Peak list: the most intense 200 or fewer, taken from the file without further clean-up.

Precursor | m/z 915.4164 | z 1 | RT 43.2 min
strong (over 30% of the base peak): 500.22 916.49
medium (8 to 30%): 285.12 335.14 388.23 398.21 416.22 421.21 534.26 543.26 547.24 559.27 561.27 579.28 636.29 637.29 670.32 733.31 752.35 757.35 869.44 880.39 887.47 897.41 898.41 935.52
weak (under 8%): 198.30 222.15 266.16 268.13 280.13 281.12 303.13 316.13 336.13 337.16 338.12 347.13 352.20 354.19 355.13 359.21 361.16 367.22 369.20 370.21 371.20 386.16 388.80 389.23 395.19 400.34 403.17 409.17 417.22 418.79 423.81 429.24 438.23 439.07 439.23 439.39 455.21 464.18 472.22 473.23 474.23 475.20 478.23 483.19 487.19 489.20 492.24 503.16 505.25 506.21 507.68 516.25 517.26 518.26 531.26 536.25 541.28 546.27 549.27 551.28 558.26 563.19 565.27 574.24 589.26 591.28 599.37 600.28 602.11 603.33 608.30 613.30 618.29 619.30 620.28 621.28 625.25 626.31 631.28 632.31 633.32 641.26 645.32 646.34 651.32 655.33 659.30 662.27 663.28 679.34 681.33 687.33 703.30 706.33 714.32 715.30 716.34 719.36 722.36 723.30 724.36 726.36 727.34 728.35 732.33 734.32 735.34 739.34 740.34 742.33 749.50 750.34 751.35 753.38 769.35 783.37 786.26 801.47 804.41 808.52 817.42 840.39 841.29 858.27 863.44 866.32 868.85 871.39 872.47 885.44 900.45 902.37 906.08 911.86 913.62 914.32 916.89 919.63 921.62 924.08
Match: SASGIYGNF
Certainty: 0.99
Competing matches: nothing close
Modifications: none | Elemental formula: C41H58N10O14 | Explained intensity: 42% | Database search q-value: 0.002 | Species: Homo sapiens | Measured neutral mass: 914.409 Da | Residues the ladder does not order: S1-A2
Fragment assignments: y2 at 280.13, y3 at 337.16, y4 at 500.22, y5 at 613.30, y6 at 670.32, y7 at 757.35, b4 at 303.13, b5 at 416.22, b6 at 579.28, b7 at 636.29, b8 at 750.34, y4-NH3 at 483.19, y7-H2O at 739.34, b4-H2O at 285.12, b5-H2O at 398.21, b6-H2O at 561.27, b7-H2O at 618.29, b8-H2O at 732.33, b8-NH3 at 733.31, a5 at 388.23, a6 at 551.28, a7 at 608.30, a8 at 722.36, precursor-H2O at 897.41, precursor-NH3 at 898.41, int(YGN) at 335.14, int(SGIY) at 421.21, int(YGN) M+1 at 336.13, a5 M+1 at 389.23, b5 M+1 at 417.22, b7-H2O M+1 at 619.30, b7 M+1 at 637.29, b8-NH3 M+1 at 734.32, y7-H2O M+1 at 740.34, b8 M+1 at 751.35

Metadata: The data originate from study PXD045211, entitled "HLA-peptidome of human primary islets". The sample originates from Homo sapiens. Experimental condition: material: pancreatic islets; clinical group: non-diabetic donor; treatment: none (untreated); extract: HLA class I-bound peptides (W6/32 immunoprecipitation). The peptides went into the measurement without being digested by a protease. Instrument | timsTOF SCP.